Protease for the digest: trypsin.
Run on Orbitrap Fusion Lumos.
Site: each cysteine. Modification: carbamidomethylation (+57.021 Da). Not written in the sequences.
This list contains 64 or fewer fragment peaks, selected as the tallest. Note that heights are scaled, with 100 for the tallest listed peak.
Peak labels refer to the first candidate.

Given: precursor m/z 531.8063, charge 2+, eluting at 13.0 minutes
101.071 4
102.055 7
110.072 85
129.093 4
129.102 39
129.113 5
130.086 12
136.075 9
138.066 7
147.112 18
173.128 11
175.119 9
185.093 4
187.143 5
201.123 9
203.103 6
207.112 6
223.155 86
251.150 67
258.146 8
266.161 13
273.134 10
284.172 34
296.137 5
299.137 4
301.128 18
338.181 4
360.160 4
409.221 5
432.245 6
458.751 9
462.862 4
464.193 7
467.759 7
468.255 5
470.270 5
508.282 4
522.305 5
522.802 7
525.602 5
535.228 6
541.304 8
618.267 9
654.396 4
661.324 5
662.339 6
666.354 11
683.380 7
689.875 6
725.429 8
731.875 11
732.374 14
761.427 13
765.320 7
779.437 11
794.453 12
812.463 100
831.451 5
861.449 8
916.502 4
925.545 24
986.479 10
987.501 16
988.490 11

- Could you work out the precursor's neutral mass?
  1061.598 Da, i.e. (m/z − 1.00728) × 2.

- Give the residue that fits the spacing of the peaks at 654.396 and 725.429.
  It works out to 71.033, which fits alanine (A) (residue mass 71.037).

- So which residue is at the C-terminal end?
  K (lysine).

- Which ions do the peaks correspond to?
  y1 at 147.112 | y2 at 284.172 | y4 at 470.270 | y5 at 541.304 | y6 at 654.396 | y7 at 725.429 | y8 at 812.463 | y9 at 925.545 | b2 at 251.150 | b3 at 338.181 | b4 at 409.221 | b5 at 522.305 | b8 at 779.437 | b9 at 916.502 | b9++ at 458.751 | y1-H2O at 129.102 | y1-NH3 at 130.086 | y2-H2O at 266.161 | y8-H2O at 794.453 | b8-H2O at 761.427 | a2 at 223.155 | prec-H2O++ at 522.802 | IS-CO internal at 173.128 | IS internal at 201.123 | ASV internal at 258.146 | H immonium at 110.072

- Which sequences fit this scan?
  HISALASVHK, confident, 99%
Another precursor seems to contribute: HYYATEM[Oxidation]SAHIQK, charge 3, m/z 532.25; its peaks: b2 at 301.128 | b3 at 464.193 | b4 at 535.228 | y6 at 683.380 | b6 at 765.320